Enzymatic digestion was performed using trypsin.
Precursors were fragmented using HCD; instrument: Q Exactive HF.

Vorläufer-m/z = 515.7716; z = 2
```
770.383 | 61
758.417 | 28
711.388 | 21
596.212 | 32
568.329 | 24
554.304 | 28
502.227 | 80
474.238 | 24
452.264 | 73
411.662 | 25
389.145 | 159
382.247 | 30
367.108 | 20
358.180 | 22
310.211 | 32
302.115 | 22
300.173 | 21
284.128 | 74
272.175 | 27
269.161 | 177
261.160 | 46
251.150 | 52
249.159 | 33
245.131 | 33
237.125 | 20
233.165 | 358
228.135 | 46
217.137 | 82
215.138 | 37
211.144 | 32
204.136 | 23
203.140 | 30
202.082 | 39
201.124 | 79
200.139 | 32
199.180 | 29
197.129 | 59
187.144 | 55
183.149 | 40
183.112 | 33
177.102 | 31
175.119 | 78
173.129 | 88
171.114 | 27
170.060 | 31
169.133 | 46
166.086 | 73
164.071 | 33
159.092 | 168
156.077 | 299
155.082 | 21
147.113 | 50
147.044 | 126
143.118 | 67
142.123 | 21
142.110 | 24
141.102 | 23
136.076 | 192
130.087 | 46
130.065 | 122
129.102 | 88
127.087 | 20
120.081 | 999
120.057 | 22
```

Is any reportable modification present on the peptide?
Modifications to report: none.

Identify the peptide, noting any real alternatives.
FLSDWILH (strong, 95%)

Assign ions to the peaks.
* 156.08 = y1
* 269.16 = y2
* 382.25 = y3
* 568.33 = y4
* 770.38 = y6
* 261.16 = b2
* 251.15 = y2-18
* 233.17 = a2
* 173.13 = internal LS-28
* 183.11 = internal LS-18
* 201.12 = internal LS
* 272.18 = internal WI-28
* 300.17 = internal WI
* 302.12 = internal DW
* 389.15 = internal SDW
* 502.23 = internal LSDW
* 120.08 = F immonium
* 159.09 = W immonium

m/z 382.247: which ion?
m/z 382.247: y3, the last 3 residues (ILH), charge 1+.

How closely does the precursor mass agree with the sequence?
Error in ppm: +0.3 (calculated m/z 515.7715).

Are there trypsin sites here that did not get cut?
Count: 0.